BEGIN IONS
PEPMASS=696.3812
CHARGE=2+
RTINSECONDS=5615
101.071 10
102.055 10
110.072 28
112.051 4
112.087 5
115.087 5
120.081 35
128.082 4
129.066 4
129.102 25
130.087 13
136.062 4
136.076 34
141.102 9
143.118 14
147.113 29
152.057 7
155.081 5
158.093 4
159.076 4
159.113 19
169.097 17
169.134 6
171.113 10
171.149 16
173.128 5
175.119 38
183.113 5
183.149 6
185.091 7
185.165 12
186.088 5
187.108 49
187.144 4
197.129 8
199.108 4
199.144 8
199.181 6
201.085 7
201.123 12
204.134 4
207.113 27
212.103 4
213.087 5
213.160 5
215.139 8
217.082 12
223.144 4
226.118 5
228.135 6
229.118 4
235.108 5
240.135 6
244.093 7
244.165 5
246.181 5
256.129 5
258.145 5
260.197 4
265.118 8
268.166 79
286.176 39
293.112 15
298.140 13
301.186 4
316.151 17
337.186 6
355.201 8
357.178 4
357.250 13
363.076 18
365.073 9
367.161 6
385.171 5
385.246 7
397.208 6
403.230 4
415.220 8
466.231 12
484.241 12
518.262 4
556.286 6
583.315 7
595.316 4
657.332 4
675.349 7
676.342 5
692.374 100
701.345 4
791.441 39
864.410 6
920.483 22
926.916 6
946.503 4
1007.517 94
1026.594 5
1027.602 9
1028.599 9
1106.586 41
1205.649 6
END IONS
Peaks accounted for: 175.119 is y_1 +R, 595.316 is y_4 +FSK[Carboxymethyl], 692.374 is y_5 +P, 791.441 is y_6 +V, 920.483 is y_7 +E, 1007.517 is y_8 +S, 1106.586 is y_9 +V, 1205.649 is y_10 +V, 187.108 is b_2 +VS, 286.176 is b_3 +V, 385.246 is b_4 +V, 158.093 is y_1-17, 675.349 is y_5-17, 169.097 is b_2-18, 268.166 is b_3-18, 583.315 is b_6-18, 159.113 is a_2, 357.250 is a_4, 169.134 is int. VP-28, 171.149 is int. VV-28, 197.129 is int. VP, 199.144 is int. VV, 201.123 is int. EV-28, 207.113 is int. FS-28, 217.082 is int. SE, 229.118 is int. EV, 235.108 is int. FS, 298.140 is int. VSE-18, 316.151 is int. VSE, 415.220 is int. VVSE, 518.262 is int. PFSK[Carboxymethyl], 102.055 is imm. E, 112.087 is imm. R-17, 120.081 is imm. F
Proposed sequence: VSVVSEVPFSK[Carboxymethyl]R
Estimated confidence: moderate
Competing matches: none close
Observed mass: 1390.748 Da

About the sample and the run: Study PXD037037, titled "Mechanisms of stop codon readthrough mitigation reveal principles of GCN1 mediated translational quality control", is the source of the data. Species in the dataset: Caenorhabditis elegans and Homo sapiens. Digestion protease: trypsin. These are HCD spectra acquired on Q Exactive HF.